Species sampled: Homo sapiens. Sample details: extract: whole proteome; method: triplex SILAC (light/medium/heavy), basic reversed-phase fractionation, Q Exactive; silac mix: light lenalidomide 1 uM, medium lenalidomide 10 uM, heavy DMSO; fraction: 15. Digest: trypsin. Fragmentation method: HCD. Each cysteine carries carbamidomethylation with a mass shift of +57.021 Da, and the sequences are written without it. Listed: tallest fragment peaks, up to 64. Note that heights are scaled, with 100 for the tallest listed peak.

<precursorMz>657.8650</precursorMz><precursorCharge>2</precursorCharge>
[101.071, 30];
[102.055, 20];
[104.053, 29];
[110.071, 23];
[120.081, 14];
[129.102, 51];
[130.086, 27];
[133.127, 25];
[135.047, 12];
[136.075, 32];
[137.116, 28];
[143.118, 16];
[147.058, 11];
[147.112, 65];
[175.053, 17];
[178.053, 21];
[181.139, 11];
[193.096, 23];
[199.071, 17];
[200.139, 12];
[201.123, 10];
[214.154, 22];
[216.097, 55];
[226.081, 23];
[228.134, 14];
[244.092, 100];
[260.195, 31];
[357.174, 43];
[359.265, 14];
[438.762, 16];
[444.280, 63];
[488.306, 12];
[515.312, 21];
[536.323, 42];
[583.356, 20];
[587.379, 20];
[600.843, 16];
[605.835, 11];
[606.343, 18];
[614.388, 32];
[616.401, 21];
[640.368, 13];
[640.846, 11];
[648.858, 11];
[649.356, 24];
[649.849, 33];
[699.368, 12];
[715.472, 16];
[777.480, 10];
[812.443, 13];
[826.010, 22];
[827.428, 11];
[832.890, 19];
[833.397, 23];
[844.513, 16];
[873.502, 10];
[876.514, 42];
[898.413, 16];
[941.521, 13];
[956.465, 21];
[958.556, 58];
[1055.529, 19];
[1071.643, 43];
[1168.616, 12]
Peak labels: 147.112 is y1 +K, 260.195 is y2 +L, 359.265 is y3 +V, 488.306 is y4 +E, 587.379 is y5 +V, 715.472 is y6 +K, 844.513 is y7 +E, 958.556 is y8 +N, 1071.643 is y9 +L, 536.323 is y9^2+, 600.843 is y10^2+ +E, 244.092 is b2 +NE, 357.174 is b3 +L, 827.428 is b7, 956.465 is b8 +E, 1055.529 is b9 +V, 1168.616 is b10 +L, 129.102 is y1-H2O, 130.086 is y1-NH3, 941.521 is y8-NH3, 226.081 is b2-H2O, 216.097 is a2, 648.858 is precursor-H2O^2+, 649.356 is precursor-NH3^2+, 200.139 is internal-LN-CO, 228.134 is internal-LN, 102.055 is immonium E
Possible identities:
#1 NELNEKVEVLK [99%]
Mass error: -2.8 ppm; Stretches of unproven order: none